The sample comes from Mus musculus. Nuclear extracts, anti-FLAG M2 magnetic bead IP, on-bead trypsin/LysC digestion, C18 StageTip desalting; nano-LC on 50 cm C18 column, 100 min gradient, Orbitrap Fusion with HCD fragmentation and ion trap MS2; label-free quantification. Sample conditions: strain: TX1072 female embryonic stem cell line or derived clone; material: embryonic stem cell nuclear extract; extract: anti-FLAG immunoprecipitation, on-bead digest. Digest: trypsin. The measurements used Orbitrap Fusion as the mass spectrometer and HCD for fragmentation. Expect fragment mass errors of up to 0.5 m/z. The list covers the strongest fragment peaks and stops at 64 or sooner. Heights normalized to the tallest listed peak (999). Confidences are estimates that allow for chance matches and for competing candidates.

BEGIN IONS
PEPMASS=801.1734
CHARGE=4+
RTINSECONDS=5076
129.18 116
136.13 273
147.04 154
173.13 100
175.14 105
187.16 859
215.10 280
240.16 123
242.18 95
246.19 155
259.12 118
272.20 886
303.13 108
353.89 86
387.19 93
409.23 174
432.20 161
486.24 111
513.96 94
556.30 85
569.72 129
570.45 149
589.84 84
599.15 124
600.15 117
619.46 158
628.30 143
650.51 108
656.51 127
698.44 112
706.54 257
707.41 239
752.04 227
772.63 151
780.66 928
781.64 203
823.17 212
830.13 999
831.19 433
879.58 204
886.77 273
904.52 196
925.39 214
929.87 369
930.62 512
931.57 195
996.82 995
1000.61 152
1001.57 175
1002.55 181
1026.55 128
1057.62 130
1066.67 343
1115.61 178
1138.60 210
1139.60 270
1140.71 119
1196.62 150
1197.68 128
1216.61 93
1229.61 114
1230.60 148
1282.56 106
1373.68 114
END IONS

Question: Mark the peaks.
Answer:
y(1) +K	147.04
y(2) +V	246.19
y(3) +Y	409.23
y(5) +PI	619.46
y(8) +GDL	904.52
y(10) +PH	1138.60
y(12) +GS	1282.56
y(14)(2+) +GY	752.04
y(15)(2+) +G	780.66
y(16)(2+) +V	830.13
y(18)(2+) +SI	929.87
y(27)(3+)	925.39
y(29)(3+) +TL	996.82
b(2) +TI	215.10
b(10)	1026.55
b(10)(2+)	513.96
b(11) +L	1139.60
b(11)(2+)	570.45
b(12) +G	1196.62
b(12)(2+)	599.15
b(15)(2+) +FSI	772.63
y(1)-H2O	129.18
a(2)	187.16
y(17)(2+) or y(26)(3+)	886.77
Imm-Y	136.13
b(11) isotope	1140.71
b(12) isotope	1197.68

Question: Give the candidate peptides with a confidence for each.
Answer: {"TITLDRGPDGLGFSIVGGYGSPHGDLPIYVK": 0.99}

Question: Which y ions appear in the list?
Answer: y1, y2, y3, y5, y8, y10, y12, y14, y15, y16, y18, y27 and y29.

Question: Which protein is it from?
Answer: Multiple PDZ domain protein (Mpdz, Q8VBX6), residues 1972 to 2002.

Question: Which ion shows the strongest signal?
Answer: The ion y(16)(2+) accounts for m/z 830.13: the last 16 residues (VGGYGSPHGDLPIYVK), charge 2+.